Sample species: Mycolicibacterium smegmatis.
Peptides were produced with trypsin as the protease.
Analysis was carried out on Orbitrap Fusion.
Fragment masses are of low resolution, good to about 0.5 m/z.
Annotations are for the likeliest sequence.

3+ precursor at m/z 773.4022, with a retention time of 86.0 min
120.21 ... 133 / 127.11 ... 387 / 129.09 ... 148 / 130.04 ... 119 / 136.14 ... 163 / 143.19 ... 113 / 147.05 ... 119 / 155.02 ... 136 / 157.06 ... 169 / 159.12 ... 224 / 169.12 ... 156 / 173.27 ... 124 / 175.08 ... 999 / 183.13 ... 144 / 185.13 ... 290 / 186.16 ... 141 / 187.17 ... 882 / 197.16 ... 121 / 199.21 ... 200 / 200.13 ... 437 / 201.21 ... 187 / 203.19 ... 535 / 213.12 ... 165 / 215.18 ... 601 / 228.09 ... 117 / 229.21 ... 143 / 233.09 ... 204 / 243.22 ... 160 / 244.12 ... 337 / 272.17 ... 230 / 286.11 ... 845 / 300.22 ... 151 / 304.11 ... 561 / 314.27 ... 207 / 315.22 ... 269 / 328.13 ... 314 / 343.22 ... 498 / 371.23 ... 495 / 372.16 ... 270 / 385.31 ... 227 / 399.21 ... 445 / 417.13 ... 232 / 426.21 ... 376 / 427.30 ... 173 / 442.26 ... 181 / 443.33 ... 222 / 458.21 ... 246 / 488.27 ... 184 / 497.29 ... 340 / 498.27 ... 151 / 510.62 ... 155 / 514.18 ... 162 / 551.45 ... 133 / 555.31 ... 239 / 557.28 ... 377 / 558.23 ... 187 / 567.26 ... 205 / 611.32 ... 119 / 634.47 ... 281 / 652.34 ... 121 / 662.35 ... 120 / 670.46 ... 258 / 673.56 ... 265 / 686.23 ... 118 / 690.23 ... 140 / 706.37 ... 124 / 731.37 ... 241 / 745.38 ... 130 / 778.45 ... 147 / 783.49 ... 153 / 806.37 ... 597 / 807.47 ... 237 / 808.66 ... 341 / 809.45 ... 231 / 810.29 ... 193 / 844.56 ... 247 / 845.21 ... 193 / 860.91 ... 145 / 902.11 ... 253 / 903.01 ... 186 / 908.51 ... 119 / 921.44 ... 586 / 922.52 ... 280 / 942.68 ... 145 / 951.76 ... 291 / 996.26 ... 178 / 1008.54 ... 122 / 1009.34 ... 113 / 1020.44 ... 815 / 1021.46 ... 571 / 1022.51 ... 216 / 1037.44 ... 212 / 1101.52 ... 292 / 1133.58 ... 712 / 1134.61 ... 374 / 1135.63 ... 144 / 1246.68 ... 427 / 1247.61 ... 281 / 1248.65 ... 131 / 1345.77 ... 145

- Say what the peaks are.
  175.08: y1; 426.21: y3; 497.29: y4; 806.37: y7; 921.44: y8; 1020.44: y9; 1133.58: y10; 567.26: y10^2+; 1246.68: y11; 1345.77: y12; 673.56: y12^2+; 844.56: y16^2+; 902.11: y17^2+; 951.76: y18^2+; 203.19: b2; 304.11: b3; 417.13: b4; 157.06: y1-H2O; 272.17: y2-NH3; 286.11: b3-H2O; 399.21: b4-H2O; 731.37: a8 or y13^2+; 922.52: y8 iso1; 1021.46: y9 iso1; 1134.61: y10 iso1; 1247.61: y11 iso1

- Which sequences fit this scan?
  AMTLVDAGVDVLIVDTAHAHNR 0.99

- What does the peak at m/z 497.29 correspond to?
  You are looking at y4 at m/z 497.29, which corresponds to the last 4 residues (AHNR), charge 1+.

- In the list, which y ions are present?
  y1, y3, y4, y7, y8, y9, y10, y11, y12, y16, y17 and y18.